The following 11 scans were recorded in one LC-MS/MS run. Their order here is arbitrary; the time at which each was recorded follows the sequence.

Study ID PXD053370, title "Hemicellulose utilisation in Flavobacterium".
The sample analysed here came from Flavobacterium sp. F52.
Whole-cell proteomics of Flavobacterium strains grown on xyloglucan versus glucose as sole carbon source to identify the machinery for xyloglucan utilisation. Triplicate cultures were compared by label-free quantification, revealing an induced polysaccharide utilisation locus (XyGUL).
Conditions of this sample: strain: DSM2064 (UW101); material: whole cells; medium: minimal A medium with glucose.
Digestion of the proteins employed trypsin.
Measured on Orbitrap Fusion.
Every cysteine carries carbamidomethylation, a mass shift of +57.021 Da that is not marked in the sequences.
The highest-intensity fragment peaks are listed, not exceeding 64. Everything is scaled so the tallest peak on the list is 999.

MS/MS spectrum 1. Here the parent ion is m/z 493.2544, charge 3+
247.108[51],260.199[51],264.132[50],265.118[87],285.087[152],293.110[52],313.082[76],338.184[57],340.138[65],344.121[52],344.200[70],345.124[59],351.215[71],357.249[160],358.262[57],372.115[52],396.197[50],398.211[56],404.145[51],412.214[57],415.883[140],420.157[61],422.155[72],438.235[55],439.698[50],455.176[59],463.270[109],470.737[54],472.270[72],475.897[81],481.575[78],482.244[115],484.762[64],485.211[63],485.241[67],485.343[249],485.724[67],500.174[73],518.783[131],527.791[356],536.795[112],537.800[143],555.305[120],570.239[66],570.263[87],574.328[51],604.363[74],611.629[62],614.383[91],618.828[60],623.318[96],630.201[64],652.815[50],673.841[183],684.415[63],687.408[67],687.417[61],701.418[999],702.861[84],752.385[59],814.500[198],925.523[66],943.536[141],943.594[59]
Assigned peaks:
ion	m/z
y6	701.418
y9-H2O^2+	527.791
y4	485.343
y7	814.500
y11-NH3^2+	673.841
y3	357.249
y8	943.536
y9^2+	536.795
y8-H2O^2+	463.270
y5	614.383
int. YE-CO	265.118
int. YEE	422.155
y8^2+	472.270
y6^2+	351.215
y8-H2O	925.523
int. YE	293.110
y2	260.199
int. YEE-H2O	404.145
Ranking:
1. NQYEEISEKPLK	confident
Retention time: 18.5 min

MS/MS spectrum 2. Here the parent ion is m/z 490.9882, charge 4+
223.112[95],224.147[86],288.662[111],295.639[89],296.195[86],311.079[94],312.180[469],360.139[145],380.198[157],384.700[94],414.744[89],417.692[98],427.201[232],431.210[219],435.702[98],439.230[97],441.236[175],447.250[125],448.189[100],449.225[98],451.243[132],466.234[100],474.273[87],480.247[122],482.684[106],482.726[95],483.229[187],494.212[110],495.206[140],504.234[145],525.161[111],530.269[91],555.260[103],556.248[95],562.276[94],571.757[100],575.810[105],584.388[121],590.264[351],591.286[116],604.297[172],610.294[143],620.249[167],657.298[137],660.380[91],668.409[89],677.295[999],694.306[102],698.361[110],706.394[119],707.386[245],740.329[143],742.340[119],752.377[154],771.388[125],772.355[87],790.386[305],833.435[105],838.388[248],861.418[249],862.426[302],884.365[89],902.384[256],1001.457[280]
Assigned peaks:
ion	m/z
y5	677.295
y2	312.180
y4	590.264
y6	790.386
b8	1001.457
y7	861.418
b7	838.388
y3	427.201
y7^2+	431.210
int. PMM	360.139
b5^2+	288.662
y9^2+	562.276
y4^2+	295.639
y6-H2O	772.355
Ranking:
1. VEIHPMMYVALSYDHR	confident
Retention time: 37.0 min

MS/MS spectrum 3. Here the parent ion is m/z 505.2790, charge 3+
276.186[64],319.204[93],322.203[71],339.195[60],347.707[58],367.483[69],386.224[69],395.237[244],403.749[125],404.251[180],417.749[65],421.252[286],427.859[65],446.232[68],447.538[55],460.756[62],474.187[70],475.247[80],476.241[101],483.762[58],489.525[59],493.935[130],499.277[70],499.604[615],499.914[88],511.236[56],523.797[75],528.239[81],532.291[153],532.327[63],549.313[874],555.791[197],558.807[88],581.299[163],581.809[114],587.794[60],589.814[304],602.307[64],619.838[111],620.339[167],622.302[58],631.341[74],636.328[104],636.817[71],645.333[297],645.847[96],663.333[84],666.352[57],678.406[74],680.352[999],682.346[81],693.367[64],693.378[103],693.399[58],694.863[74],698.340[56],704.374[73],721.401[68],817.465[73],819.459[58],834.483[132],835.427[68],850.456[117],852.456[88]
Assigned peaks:
ion	m/z
y5	680.352
y4	549.313
precursor-NH3^3+	499.604
y3	421.252
y9^2+	555.791
y10^2+ isotope	620.339
y4-NH3	532.291
b7	834.483
y7	850.456
y10^2+	619.838
y11^2+	693.378
y5-NH3	663.333
b6-NH3	704.374
b7-NH3	817.465
precursor-H2O^3+	499.277
b6	721.401
b7^2+	417.749
Ranking:
1. KFKPYGIMQFVR	confident
Retention time: 32.0 min

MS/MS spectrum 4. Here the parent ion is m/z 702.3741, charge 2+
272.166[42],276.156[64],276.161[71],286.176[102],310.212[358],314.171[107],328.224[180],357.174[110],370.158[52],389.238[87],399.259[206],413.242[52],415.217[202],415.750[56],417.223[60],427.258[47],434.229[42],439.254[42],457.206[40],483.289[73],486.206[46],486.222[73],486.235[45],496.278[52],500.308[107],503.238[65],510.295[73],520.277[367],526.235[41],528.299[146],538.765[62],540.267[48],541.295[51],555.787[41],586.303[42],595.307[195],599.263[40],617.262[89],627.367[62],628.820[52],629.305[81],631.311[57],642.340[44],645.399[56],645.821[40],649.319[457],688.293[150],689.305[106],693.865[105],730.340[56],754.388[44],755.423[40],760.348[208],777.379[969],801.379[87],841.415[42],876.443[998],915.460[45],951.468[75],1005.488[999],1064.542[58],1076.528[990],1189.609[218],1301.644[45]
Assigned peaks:
ion	m/z
y8	1005.488
y7	876.443
y9	1076.528
y6	777.379
y5	649.319
y4	520.277
b3-H2O	310.212
y10	1189.609
y6-NH3	760.348
b4	399.259
int. TLAE	415.217
y10^2+	595.307
b3	328.224
b5	528.299
int. EVQ	357.174
a5	500.308
int. LAE	314.171
precursor-NH3^2+	693.865
int. TLA	286.176
y3	389.238
b5-H2O	510.295
y2	276.156
y9^2+	538.765
b6	627.367
y5-H2O	631.311
y10-H2O^2+	586.303
b7	755.423
Ranking:
1. LTLAEVQEMIEK	confident
Retention time: 42.2 min

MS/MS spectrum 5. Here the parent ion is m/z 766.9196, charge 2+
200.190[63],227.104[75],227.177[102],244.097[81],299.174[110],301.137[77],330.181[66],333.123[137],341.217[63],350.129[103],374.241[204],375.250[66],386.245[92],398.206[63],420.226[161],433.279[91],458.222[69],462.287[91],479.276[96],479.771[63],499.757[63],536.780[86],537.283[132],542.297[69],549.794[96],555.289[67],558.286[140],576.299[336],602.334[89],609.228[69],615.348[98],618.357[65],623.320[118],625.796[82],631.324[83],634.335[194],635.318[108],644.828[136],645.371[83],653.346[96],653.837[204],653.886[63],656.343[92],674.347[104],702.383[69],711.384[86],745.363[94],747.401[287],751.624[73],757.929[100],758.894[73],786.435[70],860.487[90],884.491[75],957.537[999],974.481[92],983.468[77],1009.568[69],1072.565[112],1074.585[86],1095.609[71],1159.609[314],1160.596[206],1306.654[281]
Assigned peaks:
ion	m/z
y8	957.537
b5	576.299
y10	1159.609
y6	747.401
y11	1306.654
b3	374.241
y11^2+	653.837
y3	420.226
b5-H2O	558.286
y11-H2O^2+	644.828
y9	1072.565
b2	227.177
precursor-H2O^2+	757.929
y8^2+	479.276
y7	860.487
y9^2+	536.780
b10-H2O	1095.609
b7	786.435
Ranking:
1. LIFSDPIIVDSWK	confident
Retention time: 43.1 min

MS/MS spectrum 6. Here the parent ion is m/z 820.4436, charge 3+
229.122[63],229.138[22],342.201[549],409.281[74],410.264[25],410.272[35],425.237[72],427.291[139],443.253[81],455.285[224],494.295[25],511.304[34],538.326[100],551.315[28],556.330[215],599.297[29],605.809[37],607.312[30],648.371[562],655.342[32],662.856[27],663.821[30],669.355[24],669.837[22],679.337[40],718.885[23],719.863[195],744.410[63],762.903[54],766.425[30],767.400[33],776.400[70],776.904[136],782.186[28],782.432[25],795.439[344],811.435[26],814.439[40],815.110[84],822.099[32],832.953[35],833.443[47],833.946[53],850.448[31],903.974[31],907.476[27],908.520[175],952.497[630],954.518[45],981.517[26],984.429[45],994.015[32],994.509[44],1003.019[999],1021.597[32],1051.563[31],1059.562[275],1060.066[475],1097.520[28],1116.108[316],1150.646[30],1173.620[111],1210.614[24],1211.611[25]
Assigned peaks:
ion	m/z
y17^2+	1003.019
y16^2+	952.497
y6	648.371
b3	342.201
y18^2+ isotope	1060.066
y7	795.439
y19^2+	1116.108
y18^2+	1059.562
b4	455.285
b5	556.330
b12^2+	719.863
y8	908.520
a4	427.291
y20^2+	1173.620
b5-H2O	538.326
b13^2+	776.400
b2	229.122
y19^3+	744.410
y17-NH3^2+	994.509
precursor-H2O^3+	814.439
b14^2+	832.953
y9^2+	511.304
b13-H2O^2+	767.400
b11^2+	655.342
y9	1021.597
y17-H2O^2+	994.015
y15^2+	903.974
y10	1150.646
y5	551.315
y4	494.295
Ranking:
1. IDLITPNYHEIEILFPGFISK	confident
Retention time: 45.3 min

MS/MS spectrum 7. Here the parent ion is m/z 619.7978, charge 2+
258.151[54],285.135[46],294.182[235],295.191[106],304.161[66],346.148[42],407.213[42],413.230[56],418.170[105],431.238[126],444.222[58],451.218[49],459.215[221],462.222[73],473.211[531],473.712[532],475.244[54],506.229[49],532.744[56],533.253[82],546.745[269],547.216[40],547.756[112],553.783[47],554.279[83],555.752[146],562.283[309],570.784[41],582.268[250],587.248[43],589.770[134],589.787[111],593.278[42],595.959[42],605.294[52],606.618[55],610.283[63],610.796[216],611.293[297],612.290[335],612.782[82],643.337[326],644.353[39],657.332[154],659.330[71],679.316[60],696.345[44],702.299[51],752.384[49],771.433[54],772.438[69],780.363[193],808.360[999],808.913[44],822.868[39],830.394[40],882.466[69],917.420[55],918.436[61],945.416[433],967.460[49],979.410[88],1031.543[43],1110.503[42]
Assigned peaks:
ion	m/z
b6	808.360
b7^2+ isotope	473.712
b7^2+	473.211
b7	945.416
y8^2+	562.283
precursor-H2O^2+ isotope	611.293
b8^2+	546.745
b4	582.268
y2	294.182
precursor-H2O^2+	610.796
a6	780.363
y5	657.332
y3	431.238
b3-NH3	418.170
b5	679.316
y3-H2O	413.230
a7	917.420
y7	967.460
int. HF	285.135
Ranking:
1. DRYFPEHFK	confident
Retention time: 19.8 min

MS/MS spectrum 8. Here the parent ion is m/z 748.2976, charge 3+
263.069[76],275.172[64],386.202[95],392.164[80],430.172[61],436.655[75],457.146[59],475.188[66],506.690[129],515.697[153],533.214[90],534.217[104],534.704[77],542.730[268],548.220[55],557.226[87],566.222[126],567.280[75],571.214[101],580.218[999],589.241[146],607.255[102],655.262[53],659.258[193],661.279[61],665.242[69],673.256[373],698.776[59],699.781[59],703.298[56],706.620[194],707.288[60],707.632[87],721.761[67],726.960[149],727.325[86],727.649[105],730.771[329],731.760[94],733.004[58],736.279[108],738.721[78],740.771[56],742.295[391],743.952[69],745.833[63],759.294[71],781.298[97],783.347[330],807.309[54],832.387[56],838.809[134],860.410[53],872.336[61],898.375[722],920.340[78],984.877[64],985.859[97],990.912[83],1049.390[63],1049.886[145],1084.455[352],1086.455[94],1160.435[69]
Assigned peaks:
ion	m/z
b11^2+	580.218
y7	898.375
precursor-H2O^3+	742.295
b12^2+	673.256
y8	1084.455
y6	783.347
b13^2+	730.771
y8^2+	542.730
b10^2+	515.697
precursor-CH4SO^3+	726.960
b15^2+	838.809
b10-H2O^2+	506.690
y8-NH3^2+	534.217
y9^2+	607.255
b11-H2O^2+	571.214
b14^2+	781.298
y3-H2O	386.202
y17^2+	990.912
b16^2+	920.340
b2	263.069
y4	567.280
b13-H2O^2+	721.761
y2	275.172
b4	457.146
Ranking:
1. M(ox)DGHKGDDGTEWDTDYEQK	confident
Retention time: 17.1 min

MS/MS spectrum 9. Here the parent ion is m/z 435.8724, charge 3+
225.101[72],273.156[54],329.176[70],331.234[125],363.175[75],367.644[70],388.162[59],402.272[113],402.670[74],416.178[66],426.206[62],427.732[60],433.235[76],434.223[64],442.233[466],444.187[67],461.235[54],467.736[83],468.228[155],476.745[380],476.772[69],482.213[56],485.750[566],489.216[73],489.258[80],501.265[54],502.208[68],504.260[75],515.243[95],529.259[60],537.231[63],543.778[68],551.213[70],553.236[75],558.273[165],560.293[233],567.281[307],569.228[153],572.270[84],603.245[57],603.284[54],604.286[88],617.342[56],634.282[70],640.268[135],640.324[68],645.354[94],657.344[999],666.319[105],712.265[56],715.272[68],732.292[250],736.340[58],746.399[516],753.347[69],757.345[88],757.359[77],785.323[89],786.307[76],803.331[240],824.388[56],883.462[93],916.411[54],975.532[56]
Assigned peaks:
ion	m/z
y9^2+	485.750
y7	746.399
y8^2+	442.233
y9-H2O^2+	476.745
y10^2+	567.281
y10-H2O^2+	558.273
y3	331.234
y4	402.272
y6	645.354
y8	883.462
int. TNEA	416.178
int. YSH	388.162
Ranking:
1. GDYSHTNEAIAK	confident
Retention time: 12.4 min

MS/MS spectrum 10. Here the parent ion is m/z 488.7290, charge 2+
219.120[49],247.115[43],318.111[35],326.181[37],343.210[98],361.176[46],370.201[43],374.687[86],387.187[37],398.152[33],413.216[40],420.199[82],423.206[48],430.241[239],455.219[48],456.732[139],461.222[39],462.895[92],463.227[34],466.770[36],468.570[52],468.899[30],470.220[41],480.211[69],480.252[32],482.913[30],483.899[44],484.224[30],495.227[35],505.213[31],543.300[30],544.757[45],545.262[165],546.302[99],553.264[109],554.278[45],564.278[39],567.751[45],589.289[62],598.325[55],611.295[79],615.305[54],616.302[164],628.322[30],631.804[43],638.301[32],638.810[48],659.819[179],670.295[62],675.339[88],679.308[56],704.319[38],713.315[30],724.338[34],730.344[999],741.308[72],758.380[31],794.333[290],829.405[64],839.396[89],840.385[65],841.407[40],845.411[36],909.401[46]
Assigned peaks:
ion	m/z
y7	730.344
y4	430.241
y5	545.262
y6	616.302
y3	343.210
precursor-NH3^2+	480.211
y8	829.405
a2	219.120
b2	247.115
y4-NH3	413.216
y3-NH3	326.181
y7-NH3	713.315
Ranking:
1. M(ox)VNADSPAR	confident
Retention time: 10.8 min

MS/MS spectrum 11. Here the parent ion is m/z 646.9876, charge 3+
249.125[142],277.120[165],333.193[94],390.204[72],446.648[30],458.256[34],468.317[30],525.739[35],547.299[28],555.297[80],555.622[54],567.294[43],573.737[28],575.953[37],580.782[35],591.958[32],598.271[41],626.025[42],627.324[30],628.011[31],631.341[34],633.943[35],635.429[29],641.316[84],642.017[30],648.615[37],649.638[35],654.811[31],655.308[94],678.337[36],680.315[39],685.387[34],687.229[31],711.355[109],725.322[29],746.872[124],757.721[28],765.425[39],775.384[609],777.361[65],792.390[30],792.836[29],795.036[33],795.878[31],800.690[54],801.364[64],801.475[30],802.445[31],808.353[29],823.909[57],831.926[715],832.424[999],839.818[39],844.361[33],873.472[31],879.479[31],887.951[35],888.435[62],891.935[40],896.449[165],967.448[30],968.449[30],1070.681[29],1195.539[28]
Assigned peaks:
ion	m/z
y14^2+ isotope	832.424
y14^2+	831.926
y13^2+	775.384
b2	277.120
y15^2+	896.449
a2	249.125
y12^2+	746.872
y11^2+	711.355
y2	333.193
precursor-NH3^3+	641.316
b3	390.204
y9^2+	598.271
b6	631.341
y10^2+	654.811
y7	967.448
y7 isotope	968.449
y9	1195.539
Ranking:
1. FEIGAIINNKDEFDWK	confident
Retention time: 50.0 min